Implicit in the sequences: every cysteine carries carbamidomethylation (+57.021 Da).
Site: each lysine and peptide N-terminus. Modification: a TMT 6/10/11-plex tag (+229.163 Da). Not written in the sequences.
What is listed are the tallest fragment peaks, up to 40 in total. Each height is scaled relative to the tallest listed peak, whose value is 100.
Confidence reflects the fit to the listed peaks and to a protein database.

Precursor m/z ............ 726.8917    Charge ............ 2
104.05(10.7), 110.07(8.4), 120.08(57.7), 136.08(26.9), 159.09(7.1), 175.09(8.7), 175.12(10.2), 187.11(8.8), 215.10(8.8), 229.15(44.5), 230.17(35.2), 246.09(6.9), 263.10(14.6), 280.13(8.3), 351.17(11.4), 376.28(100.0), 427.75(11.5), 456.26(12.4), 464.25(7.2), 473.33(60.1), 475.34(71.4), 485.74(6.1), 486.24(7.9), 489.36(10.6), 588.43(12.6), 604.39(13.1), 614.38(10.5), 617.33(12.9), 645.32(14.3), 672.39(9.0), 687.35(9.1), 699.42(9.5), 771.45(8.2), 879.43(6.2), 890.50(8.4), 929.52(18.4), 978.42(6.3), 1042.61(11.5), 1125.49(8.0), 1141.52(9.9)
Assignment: LQGGSVTGLMNF (prob. 0.80) or another sequence or form (prob. 0.20)
Peak identities: 104.05 [imm M], 120.08 [imm F], 230.17 [whole tag], 263.10 [y2-NH3], 280.13 [y2], 672.39 [b5], 771.45 [b6], 929.52 [b8], 1042.61 [b9]

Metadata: Taxon: Oceanidesulfovibrio marinus. Sample conditions: run type: fraction series; strain: CS1; material: cells. Protease: trypsin. Data were collected with HCD fragmentation on Q Exactive Plus.